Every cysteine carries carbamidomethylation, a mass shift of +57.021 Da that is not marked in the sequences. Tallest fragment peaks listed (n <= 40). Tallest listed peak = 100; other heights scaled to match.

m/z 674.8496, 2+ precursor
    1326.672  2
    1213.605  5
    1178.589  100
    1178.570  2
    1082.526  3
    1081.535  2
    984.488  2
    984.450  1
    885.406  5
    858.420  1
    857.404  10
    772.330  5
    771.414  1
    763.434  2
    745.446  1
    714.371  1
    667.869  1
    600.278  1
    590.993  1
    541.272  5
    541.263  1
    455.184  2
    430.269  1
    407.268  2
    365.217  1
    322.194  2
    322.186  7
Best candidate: AVPPVIGDYDFR - very high, 99%
Modified residues: none
Mass error: +1.7 ppm
Cleavages seen: 7 of 11
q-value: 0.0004
Peptide ends: one end was not made by the enzyme
Peak assignments: 322.186: y2, 600.278: y4, 772.330: y6, 885.406: y7, 984.488: y8, 1081.535: y9, 541.272: y9^2, 1178.589: y10, 365.217: b4, 407.268: internal PPVI

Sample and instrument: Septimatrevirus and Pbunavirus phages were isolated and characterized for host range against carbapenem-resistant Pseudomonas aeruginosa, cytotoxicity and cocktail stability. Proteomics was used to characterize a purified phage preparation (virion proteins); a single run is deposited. Enzyme: trypsin. The instrument in this experiment was timsTOF HT.